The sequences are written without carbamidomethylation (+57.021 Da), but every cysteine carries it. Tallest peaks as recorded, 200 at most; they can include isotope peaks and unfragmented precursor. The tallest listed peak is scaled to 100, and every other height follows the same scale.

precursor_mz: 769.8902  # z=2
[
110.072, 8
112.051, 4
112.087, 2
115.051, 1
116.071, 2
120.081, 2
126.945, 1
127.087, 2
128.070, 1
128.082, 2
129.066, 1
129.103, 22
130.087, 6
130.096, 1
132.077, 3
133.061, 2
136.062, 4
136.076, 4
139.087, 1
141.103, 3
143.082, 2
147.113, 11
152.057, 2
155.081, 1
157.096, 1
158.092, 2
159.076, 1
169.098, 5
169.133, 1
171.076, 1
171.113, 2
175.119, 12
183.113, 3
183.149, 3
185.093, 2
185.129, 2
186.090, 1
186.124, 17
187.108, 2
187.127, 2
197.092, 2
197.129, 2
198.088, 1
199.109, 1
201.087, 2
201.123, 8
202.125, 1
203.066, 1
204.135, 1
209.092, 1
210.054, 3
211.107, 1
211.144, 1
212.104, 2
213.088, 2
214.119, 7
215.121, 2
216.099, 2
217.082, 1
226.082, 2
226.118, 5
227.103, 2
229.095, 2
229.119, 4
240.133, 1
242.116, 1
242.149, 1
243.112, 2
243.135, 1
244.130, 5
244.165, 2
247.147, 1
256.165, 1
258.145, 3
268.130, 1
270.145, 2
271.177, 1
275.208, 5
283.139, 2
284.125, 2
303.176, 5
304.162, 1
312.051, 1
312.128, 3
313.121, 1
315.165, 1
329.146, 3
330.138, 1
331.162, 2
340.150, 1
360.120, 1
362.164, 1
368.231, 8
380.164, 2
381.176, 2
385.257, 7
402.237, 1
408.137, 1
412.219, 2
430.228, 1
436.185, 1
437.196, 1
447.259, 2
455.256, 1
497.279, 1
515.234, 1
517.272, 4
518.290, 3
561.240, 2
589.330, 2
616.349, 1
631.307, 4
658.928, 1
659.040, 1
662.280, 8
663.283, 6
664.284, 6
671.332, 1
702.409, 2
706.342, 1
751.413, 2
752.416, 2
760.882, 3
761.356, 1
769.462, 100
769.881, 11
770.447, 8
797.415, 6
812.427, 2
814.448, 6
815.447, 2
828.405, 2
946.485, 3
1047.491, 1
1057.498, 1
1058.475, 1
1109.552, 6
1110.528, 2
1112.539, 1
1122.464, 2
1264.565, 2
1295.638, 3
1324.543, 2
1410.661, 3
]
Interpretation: KDSVYEDLAAGDKK
Est. probability: 0.99
Mods: none
Molecular formula: C66H107N17O25
Error: +2.2 ppm
Intensity explained: 20%
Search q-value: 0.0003
Measured neutral mass: 1537.766 Da
Stretches of unproven order: E6-D7, G11-D12
Ions assigned: y1-H2O at 129.103 | y1 at 147.113 | y10 at 1109.552 | y1-NH3 at 130.087 | y2 at 275.208 | b2-H2O at 226.118 | b2 at 244.130 | imm Y at 136.076 | y13 at 1410.661 | y5 at 518.290 | y12 at 1295.638 | y9 at 946.485 | precursor-H2O(2+) at 760.882 | b2-NH3 at 227.103 | b4-H2O at 412.219 | y6 at 589.330 | y7 at 702.409 | y4 at 447.259 | b3 at 331.162 | b12 at 1264.565 | a4 at 402.237 | internal LAA at 256.165 | b4 at 430.228 | internal YED at 408.137

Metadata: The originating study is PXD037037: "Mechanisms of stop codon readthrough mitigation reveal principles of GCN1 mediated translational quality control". Organisms in this study: Caenorhabditis elegans and Homo sapiens. Enzymatic digestion was performed using trypsin. Mass spectrometer Q Exactive HF, fragmentation HCD.